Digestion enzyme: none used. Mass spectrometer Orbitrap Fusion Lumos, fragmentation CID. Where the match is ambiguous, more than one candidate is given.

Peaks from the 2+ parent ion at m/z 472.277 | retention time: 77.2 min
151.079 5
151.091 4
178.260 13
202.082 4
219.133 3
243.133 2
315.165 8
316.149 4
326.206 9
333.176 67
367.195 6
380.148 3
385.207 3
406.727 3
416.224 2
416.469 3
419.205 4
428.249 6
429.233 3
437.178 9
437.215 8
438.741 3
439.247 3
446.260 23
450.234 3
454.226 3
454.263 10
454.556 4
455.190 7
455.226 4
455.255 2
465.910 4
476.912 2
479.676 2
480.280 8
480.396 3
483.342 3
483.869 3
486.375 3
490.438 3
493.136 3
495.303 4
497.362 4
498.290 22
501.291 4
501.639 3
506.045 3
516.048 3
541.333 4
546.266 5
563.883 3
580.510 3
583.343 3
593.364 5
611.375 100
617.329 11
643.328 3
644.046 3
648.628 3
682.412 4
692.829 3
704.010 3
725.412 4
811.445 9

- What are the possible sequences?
  EAIALINSL
Posterior probability: 98%
Close rivals: none

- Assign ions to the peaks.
  219.13 = y2+; 333.18 = y3+; 446.26 = y4+; 385.21 = b4+; 498.29 = b5+; 611.38 = b6+; 725.41 = b7+; 315.17 = y3-H2O+; 316.15 = y3-NH3+; 428.25 = y4-H2O+; 429.23 = y4-NH3+; 541.33 = y5-H2O+; 367.20 = b4-H2O+; 480.28 = b5-H2O+; 593.36 = b6-H2O+; 202.08 = int NS